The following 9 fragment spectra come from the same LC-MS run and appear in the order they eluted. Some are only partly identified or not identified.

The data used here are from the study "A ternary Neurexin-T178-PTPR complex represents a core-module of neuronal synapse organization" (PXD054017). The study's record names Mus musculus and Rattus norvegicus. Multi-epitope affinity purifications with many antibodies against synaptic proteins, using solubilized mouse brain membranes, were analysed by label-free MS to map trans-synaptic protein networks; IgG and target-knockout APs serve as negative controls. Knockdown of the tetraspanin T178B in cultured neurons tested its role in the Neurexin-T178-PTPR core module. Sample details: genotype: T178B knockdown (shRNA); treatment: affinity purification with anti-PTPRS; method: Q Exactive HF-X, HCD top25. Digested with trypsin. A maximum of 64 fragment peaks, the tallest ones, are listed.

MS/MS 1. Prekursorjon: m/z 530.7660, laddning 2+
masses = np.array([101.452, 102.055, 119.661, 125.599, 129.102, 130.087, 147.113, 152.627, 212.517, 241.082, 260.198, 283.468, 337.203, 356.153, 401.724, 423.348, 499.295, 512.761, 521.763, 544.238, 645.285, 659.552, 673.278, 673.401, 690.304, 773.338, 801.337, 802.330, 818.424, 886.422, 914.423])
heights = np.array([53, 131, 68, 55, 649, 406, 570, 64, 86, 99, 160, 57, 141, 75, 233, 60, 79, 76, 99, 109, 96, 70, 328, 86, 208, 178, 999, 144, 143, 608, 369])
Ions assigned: 147.113 y1 +K | 260.198 y2 +I | 673.401 y5 +REQ | 337.203 y5++ | 401.724 y6++ +E | 544.238 b4 | 673.278 b5 +E | 801.337 b6 +Q | 914.423 b7 +I | 129.102 y1-H2O | 130.087 y1-NH3 | 241.082 b2-H2O | 102.055 a1 | 645.285 a5 | 773.338 a6 | 886.422 a7 | 521.763 parent-H2O++
Ranked matches:
* (fo)-TEEREQIK 90%
Bond coverage: 6 of 7; Stretches of unproven order: T1-E2

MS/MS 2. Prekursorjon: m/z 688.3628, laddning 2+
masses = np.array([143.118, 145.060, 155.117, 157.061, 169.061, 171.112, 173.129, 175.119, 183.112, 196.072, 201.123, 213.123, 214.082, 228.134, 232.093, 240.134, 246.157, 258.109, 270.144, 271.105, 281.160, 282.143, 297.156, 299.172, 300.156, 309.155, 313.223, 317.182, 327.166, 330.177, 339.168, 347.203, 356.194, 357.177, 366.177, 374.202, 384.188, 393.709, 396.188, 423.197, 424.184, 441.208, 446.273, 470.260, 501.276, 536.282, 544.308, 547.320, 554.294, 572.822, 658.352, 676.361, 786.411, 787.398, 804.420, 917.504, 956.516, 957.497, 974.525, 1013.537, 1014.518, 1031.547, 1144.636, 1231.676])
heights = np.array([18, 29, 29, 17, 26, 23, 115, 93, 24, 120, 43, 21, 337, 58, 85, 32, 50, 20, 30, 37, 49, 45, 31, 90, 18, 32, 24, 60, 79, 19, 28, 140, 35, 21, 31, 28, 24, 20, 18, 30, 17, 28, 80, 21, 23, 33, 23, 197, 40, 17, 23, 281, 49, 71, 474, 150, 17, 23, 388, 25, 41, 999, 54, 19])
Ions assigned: 175.119 y1 +R | 246.157 y2 +A | 347.203 y3 +T | 446.273 y4 +V | 547.320 y5 +T | 676.361 y6 +Q(deam) | 804.420 y7 +Q | 917.504 y8 +L | 974.525 y9 +G | 1031.547 y10 +G | 1144.636 y11 +L | 572.822 y11++ | 145.060 b2 +GS | 232.093 b3 +S | 330.177 y3-NH3 | 658.352 y6-H2O | 786.411 y7-H2O | 787.398 y7-NH3 | 393.709 y7-H2O++ | 956.516 y9-H2O | 957.497 y9-NH3 | 1013.537 y10-H2O | 1014.518 y10-NH3 | 214.082 b3-H2O | 327.166 b4-H2O | 384.188 b5-H2O | 441.208 b6-H2O | 554.294 b7-H2O | 143.118 int(LG-CO) | 171.112 int(LG) | 173.129 int(SL-CO) | 183.112 int(SL-H2O) | 201.123 int(SL) | 228.134 int(LGG) | 258.109 int(QQ(deam)) | 299.172 int(GLQ) | 356.194 int(GGLQ)
Ranked matches:
* GSSLGGLQQ(deam)TVTAR 99%
Bond coverage: 12 of 13; Stretches of unproven order: G1-S2

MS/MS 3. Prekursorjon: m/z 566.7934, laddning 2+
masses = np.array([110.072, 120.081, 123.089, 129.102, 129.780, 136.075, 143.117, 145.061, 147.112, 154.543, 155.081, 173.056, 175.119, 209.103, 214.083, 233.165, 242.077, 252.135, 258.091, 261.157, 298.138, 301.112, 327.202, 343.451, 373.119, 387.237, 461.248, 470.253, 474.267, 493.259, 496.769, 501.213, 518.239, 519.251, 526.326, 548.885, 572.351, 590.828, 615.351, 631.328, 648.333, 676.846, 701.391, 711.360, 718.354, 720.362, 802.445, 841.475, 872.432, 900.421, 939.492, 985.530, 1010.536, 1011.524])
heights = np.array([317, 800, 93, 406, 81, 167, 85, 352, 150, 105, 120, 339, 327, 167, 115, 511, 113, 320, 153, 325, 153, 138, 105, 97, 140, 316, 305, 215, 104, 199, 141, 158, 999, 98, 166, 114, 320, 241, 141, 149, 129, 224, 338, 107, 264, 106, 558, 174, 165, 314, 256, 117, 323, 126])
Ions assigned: 147.112 y1 +K | 518.239 y4 +PC(cam)N | 631.328 y5 +L | 718.354 y6 +S | 985.530 y9 +IT(-h2o)A | 493.259 y9++ | 261.157 b2 +FI | 615.351 b6 | 872.432 b8 +PC(cam) | 129.102 y1-H2O | 501.213 y4-NH3 | 233.165 a2 | 120.081 Imm-F
Ranked matches:
* FIT(-h2o)ASLPC(cam)NK 85%
Bond coverage: 7 of 9; Stretches of unproven order: T3-A4, P7-C8

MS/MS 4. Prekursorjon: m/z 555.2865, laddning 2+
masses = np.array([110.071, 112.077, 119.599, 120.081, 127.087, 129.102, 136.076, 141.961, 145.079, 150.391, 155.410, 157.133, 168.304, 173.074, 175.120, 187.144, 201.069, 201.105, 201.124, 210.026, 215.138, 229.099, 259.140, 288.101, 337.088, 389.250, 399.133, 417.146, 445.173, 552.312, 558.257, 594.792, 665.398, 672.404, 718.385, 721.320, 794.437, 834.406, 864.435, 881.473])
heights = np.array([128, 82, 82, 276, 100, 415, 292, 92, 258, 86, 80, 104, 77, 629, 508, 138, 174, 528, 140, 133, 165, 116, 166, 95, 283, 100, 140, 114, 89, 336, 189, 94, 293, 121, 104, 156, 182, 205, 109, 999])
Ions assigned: no assignments
Ranked matches: unassigned

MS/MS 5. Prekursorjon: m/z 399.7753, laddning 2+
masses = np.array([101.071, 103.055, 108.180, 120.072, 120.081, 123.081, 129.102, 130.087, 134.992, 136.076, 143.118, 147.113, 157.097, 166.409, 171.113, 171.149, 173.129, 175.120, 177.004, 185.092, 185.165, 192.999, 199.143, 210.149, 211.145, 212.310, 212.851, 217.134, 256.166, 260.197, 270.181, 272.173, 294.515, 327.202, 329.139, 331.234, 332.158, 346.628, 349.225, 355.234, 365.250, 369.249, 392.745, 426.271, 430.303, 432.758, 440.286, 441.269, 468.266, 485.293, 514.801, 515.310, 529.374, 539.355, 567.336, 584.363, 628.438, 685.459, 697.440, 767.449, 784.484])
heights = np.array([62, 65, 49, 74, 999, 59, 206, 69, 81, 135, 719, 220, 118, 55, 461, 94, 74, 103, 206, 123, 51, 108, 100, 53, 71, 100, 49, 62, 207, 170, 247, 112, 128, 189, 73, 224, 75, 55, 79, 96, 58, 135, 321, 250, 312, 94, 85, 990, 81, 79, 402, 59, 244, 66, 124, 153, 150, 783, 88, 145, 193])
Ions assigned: 147.113 y1 +K | 260.197 y2 +L | 529.374 y5 +AVV | 628.438 y6 +V | 685.459 y7 +G | 171.113 b2 +IG | 270.181 b3 +V | 440.286 b5 +AV | 539.355 b6 +V | 129.102 y1-H2O | 130.087 y1-NH3 | 143.118 a2 | 327.202 int(GVAV) | 369.249 int(VAVV)
Ranked matches:
* IGVAVVLK 90%
Bond coverage: 6 of 7; Stretches of unproven order: A4-V5

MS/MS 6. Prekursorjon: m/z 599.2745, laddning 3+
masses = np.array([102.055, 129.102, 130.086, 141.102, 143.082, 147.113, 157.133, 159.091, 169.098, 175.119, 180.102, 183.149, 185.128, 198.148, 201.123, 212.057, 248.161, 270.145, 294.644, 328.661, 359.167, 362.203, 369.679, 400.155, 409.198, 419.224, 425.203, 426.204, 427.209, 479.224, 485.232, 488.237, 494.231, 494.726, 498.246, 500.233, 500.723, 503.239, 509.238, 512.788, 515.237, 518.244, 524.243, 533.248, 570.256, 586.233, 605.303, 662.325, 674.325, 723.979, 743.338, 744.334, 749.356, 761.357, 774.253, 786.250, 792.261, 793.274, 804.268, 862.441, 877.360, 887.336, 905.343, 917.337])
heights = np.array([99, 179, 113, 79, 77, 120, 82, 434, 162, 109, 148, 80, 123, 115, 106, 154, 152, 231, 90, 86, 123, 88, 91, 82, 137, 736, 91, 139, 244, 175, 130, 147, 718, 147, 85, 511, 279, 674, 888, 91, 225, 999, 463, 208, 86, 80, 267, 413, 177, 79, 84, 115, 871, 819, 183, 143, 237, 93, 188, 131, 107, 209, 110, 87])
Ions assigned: 147.113 y1 +K | 248.161 y2 +T | 362.203 y3 +N | 419.224 y4 +G | 605.303 y5 +W | 662.325 y6 +G | 749.356 y7 +S | 862.441 y8 +I | 129.102 y1-H2O | 130.086 y1-NH3 | 294.644 y5-NH3++ | 674.325 y12-H2O++ | 102.055 Imm-E | 159.091 Imm-W
Ranked matches:
* C(cam)AAAGTEC(cam)LISGWGNTK 99%
Bond coverage: 8 of 16; Stretches of unproven order: C1-L9

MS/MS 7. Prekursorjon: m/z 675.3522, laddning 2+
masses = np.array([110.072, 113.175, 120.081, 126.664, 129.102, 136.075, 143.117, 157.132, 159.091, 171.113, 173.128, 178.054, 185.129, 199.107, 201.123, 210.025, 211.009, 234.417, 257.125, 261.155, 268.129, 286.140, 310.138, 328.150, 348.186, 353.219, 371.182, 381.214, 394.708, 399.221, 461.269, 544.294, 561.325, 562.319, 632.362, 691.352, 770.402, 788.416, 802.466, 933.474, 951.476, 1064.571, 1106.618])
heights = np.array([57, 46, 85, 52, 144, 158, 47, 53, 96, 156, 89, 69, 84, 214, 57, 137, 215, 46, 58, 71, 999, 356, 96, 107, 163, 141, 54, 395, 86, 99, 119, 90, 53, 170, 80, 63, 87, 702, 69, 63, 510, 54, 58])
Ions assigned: 261.155 y2 +NK | 348.186 y3 +S | 461.269 y4 +L | 562.319 y5 +T | 691.352 y6 +E | 788.416 y7 +P | 394.708 y7++ | 951.476 y8 +Y | 1064.571 y9 +I | 199.107 b2 +(fo)-GI | 286.140 b3 +S | 399.221 b4 +I | 129.102 y1-H2O | 770.402 y7-H2O | 933.474 y8-H2O | 268.129 b3-H2O | 381.214 b4-H2O | 171.113 a2 | 173.128 int(IS-CO) | 201.123 int(IS) | 310.138 int(PET-H2O) | 328.150 int(PET) | 136.075 Imm-Y
Ranked matches:
* (fo)-GISIYPETLSNK 90%
Bond coverage: 9 of 11; Stretches of unproven order: G1-I2, N11-K12

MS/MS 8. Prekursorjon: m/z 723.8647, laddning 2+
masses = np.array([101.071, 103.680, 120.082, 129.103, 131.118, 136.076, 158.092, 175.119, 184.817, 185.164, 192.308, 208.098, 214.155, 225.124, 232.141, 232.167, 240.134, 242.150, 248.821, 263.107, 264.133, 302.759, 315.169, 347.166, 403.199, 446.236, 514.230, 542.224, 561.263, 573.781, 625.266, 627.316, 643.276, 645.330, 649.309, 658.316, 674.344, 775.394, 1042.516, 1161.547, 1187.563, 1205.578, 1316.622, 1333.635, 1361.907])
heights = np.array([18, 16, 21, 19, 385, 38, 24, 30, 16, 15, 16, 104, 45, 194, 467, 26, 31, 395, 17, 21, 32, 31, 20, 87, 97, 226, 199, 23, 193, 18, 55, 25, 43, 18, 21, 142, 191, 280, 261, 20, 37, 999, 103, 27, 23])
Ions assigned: 175.119 y1 +R | 232.141 y2 +G | 347.166 y3 +D | 446.236 y4 +V | 561.263 y5 +D | 674.344 y6 +L | 775.394 y7 +T | 1042.516 y10 +N(-nh3)GL | 1205.578 y11 +Y | 1333.635 y12 +Q | 242.150 b2 +IQ | 158.092 y1-NH3 | 1187.563 y11-H2O | 1316.622 y12-NH3 | 658.316 y12-H2O++ | 225.124 b2-NH3 | 542.224 b5-NH3 | 214.155 a2 | 101.071 Imm-Q | 136.076 Imm-Y
Ranked matches:
* IQYN(-nh3)GLTLDVDGR 75%

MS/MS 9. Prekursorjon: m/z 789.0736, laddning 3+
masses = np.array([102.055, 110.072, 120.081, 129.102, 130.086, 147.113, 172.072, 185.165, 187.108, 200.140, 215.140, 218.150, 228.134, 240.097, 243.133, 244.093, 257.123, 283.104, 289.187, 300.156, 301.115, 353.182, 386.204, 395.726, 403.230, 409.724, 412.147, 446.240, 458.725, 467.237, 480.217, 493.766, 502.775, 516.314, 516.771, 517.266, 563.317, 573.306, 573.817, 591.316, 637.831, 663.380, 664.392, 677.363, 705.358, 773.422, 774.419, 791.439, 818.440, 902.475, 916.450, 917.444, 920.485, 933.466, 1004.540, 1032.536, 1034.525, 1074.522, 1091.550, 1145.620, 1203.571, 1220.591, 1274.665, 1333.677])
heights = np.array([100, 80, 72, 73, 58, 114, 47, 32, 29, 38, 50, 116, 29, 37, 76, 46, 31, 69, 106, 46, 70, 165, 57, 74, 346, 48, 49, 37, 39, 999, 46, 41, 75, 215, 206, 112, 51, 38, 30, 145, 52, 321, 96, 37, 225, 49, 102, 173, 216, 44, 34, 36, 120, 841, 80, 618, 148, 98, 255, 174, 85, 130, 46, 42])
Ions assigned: 147.113 y1 +K | 218.150 y2 +A | 1274.665 y14 | 637.831 y14++ | 1034.525 b10 | 1091.550 b11 +G | 1074.522 b23++ | 129.102 y1-H2O | 130.086 y1-NH3 | 200.140 y2-H2O | 228.134 a3 | 110.072 Imm-H
Ranked matches:
* (fo)-LGGRTVHTSPGGGLGARQAAGMSAK 25%
* LGGRTVHT(fo)SPGGGLGARQAAGMSAK 5%